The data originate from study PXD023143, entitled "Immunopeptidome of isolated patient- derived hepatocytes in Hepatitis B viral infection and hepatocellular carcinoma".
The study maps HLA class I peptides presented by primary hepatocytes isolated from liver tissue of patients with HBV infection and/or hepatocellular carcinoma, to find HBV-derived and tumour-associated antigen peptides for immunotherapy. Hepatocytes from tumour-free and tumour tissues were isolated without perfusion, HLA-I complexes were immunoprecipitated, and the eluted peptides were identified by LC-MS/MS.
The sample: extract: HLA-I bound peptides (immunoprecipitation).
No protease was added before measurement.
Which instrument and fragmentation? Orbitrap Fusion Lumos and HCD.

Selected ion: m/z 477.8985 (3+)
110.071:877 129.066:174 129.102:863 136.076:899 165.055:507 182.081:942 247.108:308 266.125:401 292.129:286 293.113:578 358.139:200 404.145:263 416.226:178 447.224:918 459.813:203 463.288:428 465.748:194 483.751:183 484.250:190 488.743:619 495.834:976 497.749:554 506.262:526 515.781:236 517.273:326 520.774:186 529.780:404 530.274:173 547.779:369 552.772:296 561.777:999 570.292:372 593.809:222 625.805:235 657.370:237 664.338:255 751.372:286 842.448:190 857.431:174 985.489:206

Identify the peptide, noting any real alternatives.
HQM(ox)PRVQTQQY, 0.99

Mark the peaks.
561.777 -> b9++ | 182.081 -> y1 | 447.224 -> b7++ | 136.076 -> immonium Y | 110.071 -> immonium H | 488.743 -> b8-H2O++ | 293.113 -> y2-NH3 | 497.749 -> b8++ | 266.125 -> b2 | 552.772 -> b9-H2O++ | 292.129 -> y2-H2O | 625.805 -> b10++

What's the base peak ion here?
It is b9++ at m/z 561.777: the first 9 residues (HQMPRVQTQ), charge 2+.

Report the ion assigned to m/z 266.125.
m/z 266.125 is b2: the first 2 residues (HQ), charge 1+.